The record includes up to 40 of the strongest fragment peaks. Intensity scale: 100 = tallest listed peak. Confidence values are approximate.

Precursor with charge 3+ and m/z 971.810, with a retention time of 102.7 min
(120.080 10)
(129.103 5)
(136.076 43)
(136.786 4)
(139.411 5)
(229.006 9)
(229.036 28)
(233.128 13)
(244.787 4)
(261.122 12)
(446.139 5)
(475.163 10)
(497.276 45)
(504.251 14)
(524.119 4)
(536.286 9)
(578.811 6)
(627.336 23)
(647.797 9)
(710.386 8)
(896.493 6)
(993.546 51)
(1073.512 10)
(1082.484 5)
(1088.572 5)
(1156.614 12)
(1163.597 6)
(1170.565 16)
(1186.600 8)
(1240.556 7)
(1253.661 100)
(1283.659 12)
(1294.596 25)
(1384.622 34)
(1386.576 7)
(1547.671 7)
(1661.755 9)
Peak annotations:
710.386	y6
896.493	y8
993.546	y9
497.276	y9++
1156.614	y10
578.811	y10++
1253.661	y11
627.336	y11++
475.163	b4
1547.671	b13
233.128	internal-PY-CO
261.122	internal-PY
120.080	imm(F)
136.076	imm(Y)
Potential peptides:
1. C[Pyro-carbamidomethyl]SFPPPLKTEEDYIPYPSVHEVLGR: 0.35
Neutral mass: 2912.408 Da

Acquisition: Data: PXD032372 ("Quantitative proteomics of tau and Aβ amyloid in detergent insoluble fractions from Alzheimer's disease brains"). Sample source (organism): Homo sapiens. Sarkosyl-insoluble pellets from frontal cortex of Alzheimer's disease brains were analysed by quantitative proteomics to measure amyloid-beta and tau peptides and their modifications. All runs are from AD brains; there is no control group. Recorded for this sample: material: frontal cortex; clinical group: Alzheimer's disease. The proteins had been digested by trypsin. The instrument was Orbitrap Eclipse, and the fragmentation method was HCD.